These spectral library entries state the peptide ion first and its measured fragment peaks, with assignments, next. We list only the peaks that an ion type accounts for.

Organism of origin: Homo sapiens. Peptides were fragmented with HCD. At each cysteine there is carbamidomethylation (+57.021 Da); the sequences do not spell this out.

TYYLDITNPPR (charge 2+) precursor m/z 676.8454
136.076 49 imm. Y
175.119 11 y(1)
237.123 100 a(2)
249.160 18 internal-YL-CO
265.118 59 b(2)
272.171 3 y(2)
277.155 5 internal-YL
299.138 4 internal-YY-CO
327.133 5 internal-YY
351.213 3 y(3)-H2O
352.197 9 y(3)-NH3
369.224 29 y(3)
392.179 11 internal-YLD
428.182 17 b(3)
466.239 3 y(4)-NH3
483.269 10 y(4)
584.315 31 y(5)
656.290 3 b(5)
697.398 28 y(6)
812.426 65 y(7)
925.510 46 y(8)
1088.573 53 y(9)
How sure: secure, 99%

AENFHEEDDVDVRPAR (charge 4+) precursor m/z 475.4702
110.071 7 imm. H
120.080 4 imm. F
173.092 21 a(2)
175.119 5 y(1)
183.076 3 b(2)-H2O
201.086 10 b(2)
226.081 1 internal-EN-H2O
244.092 1 internal-EN
267.108 3 internal-HE
285.133 3 internal-FH
299.692 100 y(5)++
343.208 7 y(3)
357.206 1 y(6)++
399.177 1 internal-NFH
406.738 12 y(7)++
464.252 4 y(8)++
479.894 16 y(12)+++
482.279 1 y(4)-NH3
521.768 4 y(9)++
528.914 6 y(13)+++
566.931 18 y(14)+++
581.348 1 y(5)-NH3
586.286 8 y(10)++
598.375 3 y(5)
609.943 7 y(15)+++
641.802 3 y(11)-H2O++
650.807 20 y(11)++
696.371 1 y(6)-NH3
719.337 8 y(12)++
792.875 1 y(13)++
1087.392 1 b(9)
How sure: secure, 99%

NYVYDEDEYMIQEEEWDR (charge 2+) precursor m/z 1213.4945
136.075 26 imm. Y
175.119 33 y(1)
235.144 11 internal-YV-CO
245.077 6 internal-DE
250.118 100 a(2)
261.086 3 b(2)-NH3
263.138 7 internal-YV
273.119 2 y(2)-NH3
278.113 74 b(2)
279.097 4 internal-YD
290.146 7 y(2)
293.114 2 internal-EY
349.186 3 a(3)
359.170 7 b(3)-H2O
360.102 3 internal-DED
360.155 8 b(3)-NH3
374.118 3 internal-EDE
377.181 63 b(3)
378.165 3 internal-VYD
408.138 10 internal-YDE
424.150 2 internal-EYM
476.224 16 y(3)
489.144 2 internal-DEDE
516.191 2 internal-QEEE
523.163 8 internal-YDED
605.266 19 y(4)
716.295 3 y(5)-H2O
734.309 19 y(5)
863.354 17 y(6)
973.390 5 y(7)-H2O
974.387 10 y(7)-NH3
991.408 29 y(7)
1104.492 28 y(8)
1218.499 3 y(9)-NH3
1235.533 33 y(9)
1398.597 22 y(10)
1527.645 18 y(11)
1642.658 11 y(12)
1754.669 3 y(13)-NH3
1771.710 9 y(13)
1886.736 9 y(14)
1887.735 16 y(14) M+1
How sure: secure, 99%

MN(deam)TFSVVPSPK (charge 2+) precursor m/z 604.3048
84.081 6 imm. K-NH3
104.053 100 imm. M
120.081 22 imm. F
129.103 10 y(1)-H2O
147.113 9 y(1)
169.134 4 internal-VP-CO
185.092 4 internal-PS
187.108 2 internal-SV
189.087 12 internal-N(deam)T-CO
197.129 32 internal-VP
199.072 4 internal-N(deam)T-H2O
207.113 5 internal-FS-CO
217.081 13 internal-N(deam)T
226.155 6 y(2)-H2O
235.106 6 internal-FS
244.166 42 y(2)
247.075 21 b(2)
284.160 4 internal-VPS
286.177 4 internal-SVV
296.197 16 internal-VVP
316.163 6 internal-FSV-H2O
320.128 4 a(3)
330.112 9 b(3)-H2O
331.197 7 y(3)
334.175 4 internal-FSV
346.141 9 internal-N(deam)TF-H2O
348.122 16 b(3)
364.151 4 internal-N(deam)TF
381.214 2 internal-VPSP
410.240 24 y(4)-H2O
428.250 85 y(4)
433.242 3 internal-FSVV
451.181 3 internal-N(deam)TFS
527.319 27 y(5)
538.784 4 y(10)++
626.387 19 y(6)
663.274 4 b(6)-H2O
713.419 46 y(7)
860.487 47 y(8)
961.539 11 y(9)
1076.561 32 y(10)
How sure: secure, 99%